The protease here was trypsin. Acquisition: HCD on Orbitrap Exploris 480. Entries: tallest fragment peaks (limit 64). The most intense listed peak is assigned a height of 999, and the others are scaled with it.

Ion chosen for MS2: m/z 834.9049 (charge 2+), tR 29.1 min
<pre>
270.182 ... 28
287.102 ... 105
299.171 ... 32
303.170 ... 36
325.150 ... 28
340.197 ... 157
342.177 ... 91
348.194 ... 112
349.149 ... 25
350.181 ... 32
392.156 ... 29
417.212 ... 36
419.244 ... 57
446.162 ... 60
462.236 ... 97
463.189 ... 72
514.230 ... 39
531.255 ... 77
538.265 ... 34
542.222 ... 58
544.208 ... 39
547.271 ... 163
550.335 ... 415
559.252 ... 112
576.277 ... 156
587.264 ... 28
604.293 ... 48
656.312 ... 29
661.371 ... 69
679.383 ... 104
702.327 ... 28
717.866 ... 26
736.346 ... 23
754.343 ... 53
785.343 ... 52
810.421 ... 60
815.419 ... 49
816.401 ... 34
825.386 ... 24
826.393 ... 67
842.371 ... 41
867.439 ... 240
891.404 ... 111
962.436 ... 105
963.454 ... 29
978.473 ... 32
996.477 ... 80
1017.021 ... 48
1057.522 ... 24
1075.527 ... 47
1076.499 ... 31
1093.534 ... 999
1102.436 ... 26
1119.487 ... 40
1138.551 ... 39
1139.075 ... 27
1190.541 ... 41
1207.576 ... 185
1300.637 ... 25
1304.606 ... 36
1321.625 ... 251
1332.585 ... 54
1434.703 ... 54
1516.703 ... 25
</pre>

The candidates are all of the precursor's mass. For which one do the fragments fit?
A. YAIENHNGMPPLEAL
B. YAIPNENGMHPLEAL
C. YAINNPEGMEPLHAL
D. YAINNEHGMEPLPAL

C: YAINNPEGMEPLHAL. Matches (b and y ions) = 5 for A, 7 for B, 16 for C and 11 for D.

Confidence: 99%
Matched peaks: y3 340.197; y5 550.335; y6 679.383; y7 810.421; y8 867.439; y9 996.477; y10 1093.534; y10 2+ 547.271; y11 1207.576; y11 2+ 604.293; y12 1321.625; y13 1434.703; b3 348.194; b4 462.236; b5 576.277; b10 1119.487; y6-H2O 661.371; y9-H2O 978.473; y10-H2O 1075.527; y10-H2O 2+ 538.265; y11-NH3 1190.541; y12-NH3 1304.606; b5-NH3 559.252; b6-NH3 656.312; b7-NH3 785.343; b8-NH3 842.371; prec-NH3 2+ 826.393; internal-AIN 299.171; internal-INN 342.177; internal-PLHA 419.244; internal-PEGME 544.208